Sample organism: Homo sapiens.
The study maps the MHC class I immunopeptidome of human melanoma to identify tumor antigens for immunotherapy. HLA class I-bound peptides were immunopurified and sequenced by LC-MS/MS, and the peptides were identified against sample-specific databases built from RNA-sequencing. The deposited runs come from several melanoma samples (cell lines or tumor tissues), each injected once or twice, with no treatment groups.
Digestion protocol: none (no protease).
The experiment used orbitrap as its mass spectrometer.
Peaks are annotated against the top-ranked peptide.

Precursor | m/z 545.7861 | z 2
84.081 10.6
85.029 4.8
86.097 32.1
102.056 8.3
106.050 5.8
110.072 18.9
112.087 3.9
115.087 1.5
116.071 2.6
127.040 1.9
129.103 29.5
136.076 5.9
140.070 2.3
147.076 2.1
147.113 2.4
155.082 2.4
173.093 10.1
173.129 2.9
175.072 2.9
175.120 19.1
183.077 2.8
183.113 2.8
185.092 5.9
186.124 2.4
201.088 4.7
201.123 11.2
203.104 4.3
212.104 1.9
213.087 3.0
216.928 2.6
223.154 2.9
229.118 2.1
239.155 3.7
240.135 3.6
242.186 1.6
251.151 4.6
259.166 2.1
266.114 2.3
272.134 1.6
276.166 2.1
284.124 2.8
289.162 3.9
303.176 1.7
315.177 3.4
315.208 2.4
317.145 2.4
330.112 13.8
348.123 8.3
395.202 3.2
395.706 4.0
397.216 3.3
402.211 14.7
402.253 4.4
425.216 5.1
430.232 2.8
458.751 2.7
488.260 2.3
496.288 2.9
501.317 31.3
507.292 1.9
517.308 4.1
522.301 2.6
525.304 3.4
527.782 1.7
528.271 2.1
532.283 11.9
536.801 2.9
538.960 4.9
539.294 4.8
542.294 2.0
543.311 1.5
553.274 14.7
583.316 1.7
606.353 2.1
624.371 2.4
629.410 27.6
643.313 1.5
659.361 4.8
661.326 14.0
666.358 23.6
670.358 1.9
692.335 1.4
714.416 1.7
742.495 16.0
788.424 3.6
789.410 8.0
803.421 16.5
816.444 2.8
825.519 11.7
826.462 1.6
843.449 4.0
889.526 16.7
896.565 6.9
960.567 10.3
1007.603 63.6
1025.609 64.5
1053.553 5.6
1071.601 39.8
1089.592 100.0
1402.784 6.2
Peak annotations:
86.097 → L/I immonium
666.358 → y5
175.120 → y1
110.072 → H immonium
803.421 → y6
553.274 → y4
402.211 → y6(2+)
136.076 → Y immonium
425.216 → b4
112.087 → R-NH3 immonium
175.072 → b2
458.751 → y7(2+)
276.166 → y2
147.076 → a2
Top hit: SSIHLYNTR
Conf.: near certain, 99%
Modifications: none
Error: +0.9 ppm
Explained intensity: 19%
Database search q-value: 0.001
From protein: Transducin beta-like protein 2 (TBL2, Q9Y4P3)
Taxon: Homo sapiens
Precursor neutral mass: 1089.558 Da
Residues whose order the peaks leave open: Y6-N7
Likely co-fragmented peptide: EAM(ox)LKVINR [z=2] - b2 201.088, y2 289.162, b3 348.123, y4 501.317, y5 629.410, y6 742.495, y7 889.526, y8 960.567